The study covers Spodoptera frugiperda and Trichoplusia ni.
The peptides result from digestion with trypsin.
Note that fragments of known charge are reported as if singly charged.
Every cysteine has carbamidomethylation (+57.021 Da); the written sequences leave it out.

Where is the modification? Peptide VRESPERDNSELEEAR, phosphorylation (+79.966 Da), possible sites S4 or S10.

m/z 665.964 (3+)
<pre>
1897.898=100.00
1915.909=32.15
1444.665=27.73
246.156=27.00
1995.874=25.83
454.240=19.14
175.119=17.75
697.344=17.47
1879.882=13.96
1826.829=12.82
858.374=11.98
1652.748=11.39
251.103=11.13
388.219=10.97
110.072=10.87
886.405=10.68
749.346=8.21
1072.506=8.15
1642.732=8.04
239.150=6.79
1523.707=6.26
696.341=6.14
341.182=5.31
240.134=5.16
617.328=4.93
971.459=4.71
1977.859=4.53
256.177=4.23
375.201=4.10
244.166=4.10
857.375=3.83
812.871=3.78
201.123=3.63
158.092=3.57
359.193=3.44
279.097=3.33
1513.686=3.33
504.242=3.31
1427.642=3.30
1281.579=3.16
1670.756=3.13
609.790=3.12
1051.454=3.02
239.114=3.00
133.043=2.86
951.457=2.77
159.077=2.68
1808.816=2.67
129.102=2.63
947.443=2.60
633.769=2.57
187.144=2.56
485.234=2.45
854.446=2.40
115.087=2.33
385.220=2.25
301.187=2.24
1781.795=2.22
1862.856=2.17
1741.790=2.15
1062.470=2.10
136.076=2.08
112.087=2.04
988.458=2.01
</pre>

The modification is placed on S4, which gives VRES(ph)PERDNSELEEAR. Agreement with y10(2+) at 609.790, y8 at 947.443 and y12 at 1444.665 is found for S4 but not for S10.

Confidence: secure
Peak identities:
175.119  y1
246.156  y2
375.201  y3
504.242  y4
617.328  y5
947.443  y8
1062.470  y9
609.790  y10(2+)
1444.665  y12
256.177  b2
385.220  b3
158.092  y1-NH3
1427.642  y12-NH3
1513.686  y13-H3PO4
1642.732  y14-H3PO4
239.150  b2-NH3
454.240  b4-H3PO4
951.457  b8-H3PO4
1281.579  b11-H3PO4
1523.707  b13-H3PO4
1652.748  b14-H3PO4
1995.874  precursor
112.087  immonium R-NH3